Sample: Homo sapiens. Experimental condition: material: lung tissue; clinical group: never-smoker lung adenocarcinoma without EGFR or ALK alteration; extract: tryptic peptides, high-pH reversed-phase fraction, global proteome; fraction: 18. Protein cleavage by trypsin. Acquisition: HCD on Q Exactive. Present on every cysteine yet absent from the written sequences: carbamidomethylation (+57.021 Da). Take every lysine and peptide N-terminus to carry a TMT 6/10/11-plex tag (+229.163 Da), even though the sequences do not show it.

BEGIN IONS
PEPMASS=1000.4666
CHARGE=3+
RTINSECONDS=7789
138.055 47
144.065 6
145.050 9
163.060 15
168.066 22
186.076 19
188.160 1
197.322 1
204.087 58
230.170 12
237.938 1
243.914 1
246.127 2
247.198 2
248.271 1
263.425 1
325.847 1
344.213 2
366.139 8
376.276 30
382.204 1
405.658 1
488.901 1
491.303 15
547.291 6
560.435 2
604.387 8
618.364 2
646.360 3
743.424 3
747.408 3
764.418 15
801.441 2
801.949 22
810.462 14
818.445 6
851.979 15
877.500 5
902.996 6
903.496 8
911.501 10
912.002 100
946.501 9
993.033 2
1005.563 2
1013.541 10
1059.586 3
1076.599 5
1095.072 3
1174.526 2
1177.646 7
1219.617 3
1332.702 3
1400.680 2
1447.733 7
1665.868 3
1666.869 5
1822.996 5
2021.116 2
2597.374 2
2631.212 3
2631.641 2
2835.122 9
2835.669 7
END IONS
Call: N[+1378.4757]VTAQICIDK via the M+1 peak
Probability correct: 0.90
Modified residues: an N-glycan of composition HexNAc2Hex6 on N1; Molecular formula: C116[13C]8H210N18[15N]2O61S; Explained intensity: 68%; Bond coverage: 9 of 9; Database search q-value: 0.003; Protein: Collagen alpha-1(VI) chain (COL6A1, P12109); Location: 804-813; Protein's organism: Homo sapiens; Precursor neutral mass: 2998.378 Da (M+1 peak)
Annotated peaks: 376.28 = y1, 491.30 = y2, 604.39 = y3, 764.42 = y4, 877.50 = y5, 1005.56 = y6, 1076.60 = y7, 1177.65 = y8, 344.21 = b1, 743.42 = b5, 138.06 = HexNAc fragment oxonium, 144.07 = HexNAc fragment oxonium, 168.07 = HexNAc-2H2O oxonium, 186.08 = HexNAc-H2O oxonium, 204.09 = HexNAc oxonium, 366.14 = HexHexNAc oxonium, 810.46 = Y0++, 912.00 = Y1++, 1013.54 = Y2++, 1823.00 = Y1, 230.17 = intact tag